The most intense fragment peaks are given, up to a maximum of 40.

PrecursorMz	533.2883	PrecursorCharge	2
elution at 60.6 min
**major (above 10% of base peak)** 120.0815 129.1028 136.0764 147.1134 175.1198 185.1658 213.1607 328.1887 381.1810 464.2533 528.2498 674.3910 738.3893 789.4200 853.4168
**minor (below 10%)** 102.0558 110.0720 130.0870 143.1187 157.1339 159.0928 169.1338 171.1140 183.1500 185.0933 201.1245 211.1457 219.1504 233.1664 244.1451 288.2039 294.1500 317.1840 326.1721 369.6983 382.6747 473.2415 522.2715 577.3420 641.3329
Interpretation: LVDPLFSM(+15.99)K, confident, 99%
PTMs: oxidation on M8
Theoretical neutral mass: 1064.5576 Da
Precursor error: +4.2 ppm
Intensity explained: 78%
Bond coverage: 7 of 8
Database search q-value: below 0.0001
Source protein: Glucosamine-6-phosphate deaminase 2 (GNPDA2, Q8TDQ7)
Species: Homo sapiens
Observed mass: 1064.562 Da
Order not shown by the fragments: L1-V2
Peak identities: [(120.0815, "F immonium"), (129.1028, "y1-H2O"), (130.0870, "y1-NH3"), (147.1134, "y1"), (183.1500, "PL-CO internal"), (185.1658, "a2"), (211.1457, "PL internal"), (213.1607, "b2"), (294.1500, "y2"), (317.1840, "y3-CH4SO"), (326.1721, "DPL internal"), (328.1887, "b3"), (369.6983, "y6++"), (381.1810, "y3"), (464.2533, "y4-CH4SO"), (473.2415, "DPLF internal"), (528.2498, "y4"), (641.3329, "y5"), (674.3910, "y6-CH4SO"), (738.3893, "y6"), (789.4200, "y7-CH4SO"), (853.4168, "y7")]

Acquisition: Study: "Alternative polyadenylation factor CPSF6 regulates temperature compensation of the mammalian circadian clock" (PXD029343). The sample was obtained from Homo sapiens. Conditions of this sample: strain: U-2 OS; material: cells. The peptides come from proteins digested with trypsin. How were the spectra acquired? On Q Exactive HF, using HCD.